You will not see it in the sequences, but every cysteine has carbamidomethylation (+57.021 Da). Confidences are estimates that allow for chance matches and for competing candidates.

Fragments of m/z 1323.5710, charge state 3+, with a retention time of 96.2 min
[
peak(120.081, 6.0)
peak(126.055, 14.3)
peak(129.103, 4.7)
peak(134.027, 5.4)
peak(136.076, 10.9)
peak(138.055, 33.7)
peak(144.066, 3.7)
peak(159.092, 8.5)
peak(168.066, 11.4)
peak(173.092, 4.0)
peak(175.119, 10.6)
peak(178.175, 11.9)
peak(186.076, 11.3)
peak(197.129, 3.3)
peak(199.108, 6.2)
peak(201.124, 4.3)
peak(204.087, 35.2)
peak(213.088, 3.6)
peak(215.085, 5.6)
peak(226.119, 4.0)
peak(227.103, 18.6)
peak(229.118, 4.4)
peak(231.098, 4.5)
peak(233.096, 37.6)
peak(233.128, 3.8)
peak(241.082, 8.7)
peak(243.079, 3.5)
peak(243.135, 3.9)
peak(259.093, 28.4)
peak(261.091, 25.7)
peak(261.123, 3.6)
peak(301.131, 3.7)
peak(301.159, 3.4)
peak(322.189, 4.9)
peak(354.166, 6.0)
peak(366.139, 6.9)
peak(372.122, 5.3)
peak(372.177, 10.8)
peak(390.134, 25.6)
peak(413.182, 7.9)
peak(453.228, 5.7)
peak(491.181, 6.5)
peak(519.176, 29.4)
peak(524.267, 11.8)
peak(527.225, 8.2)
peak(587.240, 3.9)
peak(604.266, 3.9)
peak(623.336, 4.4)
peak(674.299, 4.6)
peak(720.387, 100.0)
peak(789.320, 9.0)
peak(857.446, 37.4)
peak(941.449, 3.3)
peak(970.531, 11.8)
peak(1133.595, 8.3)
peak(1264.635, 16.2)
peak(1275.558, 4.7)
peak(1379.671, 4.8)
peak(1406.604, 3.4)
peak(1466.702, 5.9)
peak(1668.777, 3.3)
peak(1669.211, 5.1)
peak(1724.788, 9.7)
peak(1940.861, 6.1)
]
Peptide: no peptide assigned

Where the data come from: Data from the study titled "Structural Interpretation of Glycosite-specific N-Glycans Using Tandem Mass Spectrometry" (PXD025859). Conditions of this sample: organism: Mus musculus; material: brain; treatment: sialidase. Proteins were proteolysed with trypsin. Which instrument and fragmentation? Orbitrap Fusion Lumos and HCD.